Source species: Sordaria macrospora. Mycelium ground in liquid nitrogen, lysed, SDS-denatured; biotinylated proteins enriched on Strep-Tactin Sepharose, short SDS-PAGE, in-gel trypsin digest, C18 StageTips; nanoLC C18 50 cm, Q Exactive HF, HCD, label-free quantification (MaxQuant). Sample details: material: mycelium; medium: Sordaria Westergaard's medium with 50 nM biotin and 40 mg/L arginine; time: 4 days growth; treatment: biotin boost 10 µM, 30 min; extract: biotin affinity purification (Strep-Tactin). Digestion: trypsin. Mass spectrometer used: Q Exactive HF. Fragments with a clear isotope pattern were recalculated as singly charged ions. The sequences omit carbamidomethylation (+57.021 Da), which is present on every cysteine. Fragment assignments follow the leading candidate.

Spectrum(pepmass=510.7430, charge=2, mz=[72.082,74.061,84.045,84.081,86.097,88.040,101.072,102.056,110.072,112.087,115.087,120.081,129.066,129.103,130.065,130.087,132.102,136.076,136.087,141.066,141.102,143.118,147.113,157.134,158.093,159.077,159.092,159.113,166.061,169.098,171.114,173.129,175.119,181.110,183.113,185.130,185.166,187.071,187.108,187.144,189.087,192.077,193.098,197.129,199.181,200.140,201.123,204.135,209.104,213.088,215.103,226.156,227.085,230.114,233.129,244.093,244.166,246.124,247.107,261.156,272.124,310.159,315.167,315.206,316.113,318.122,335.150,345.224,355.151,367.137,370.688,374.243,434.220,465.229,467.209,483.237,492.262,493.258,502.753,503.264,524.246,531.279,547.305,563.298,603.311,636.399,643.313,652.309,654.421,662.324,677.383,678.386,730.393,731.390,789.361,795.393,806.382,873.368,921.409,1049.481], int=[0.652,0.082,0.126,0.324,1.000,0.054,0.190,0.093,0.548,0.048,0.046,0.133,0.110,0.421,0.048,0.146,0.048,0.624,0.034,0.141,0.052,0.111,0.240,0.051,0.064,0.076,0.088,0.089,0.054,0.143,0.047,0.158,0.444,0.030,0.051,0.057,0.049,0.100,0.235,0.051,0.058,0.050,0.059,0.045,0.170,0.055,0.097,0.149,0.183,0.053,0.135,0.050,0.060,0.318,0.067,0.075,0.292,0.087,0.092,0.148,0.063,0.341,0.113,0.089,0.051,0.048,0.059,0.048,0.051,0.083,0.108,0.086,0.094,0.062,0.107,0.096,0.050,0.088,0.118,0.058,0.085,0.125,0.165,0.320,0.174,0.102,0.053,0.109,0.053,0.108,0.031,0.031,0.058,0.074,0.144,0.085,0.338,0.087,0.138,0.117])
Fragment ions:
175.119  y_1+ +R
335.150  y_2+ +C
434.220  y_3+ +V
547.305  y_4+ +L
662.324  y_5+ +D
806.382  y_7+ +GS
921.409  y_8+ +D
215.103  b_2+ +VD
272.124  b_3+ +G
158.093  y_1-NH3+
318.122  y_2-NH3+
789.361  y_7-NH3+
187.108  a_2+
72.082  imm V
86.097  imm L/I
88.040  imm D
112.087  imm R-NH3
Putative peptide: VDGSDLVCR, very high, 99%
Modifications: only the fixed ones; Mass error: +0.8 ppm; Explained intensity: 28%; Bonds covered: 8 of 8; Protein: Pyruvate carboxylase (SMACR_05967, A0A8S8ZUM7); Observed mass: 1019.471 Da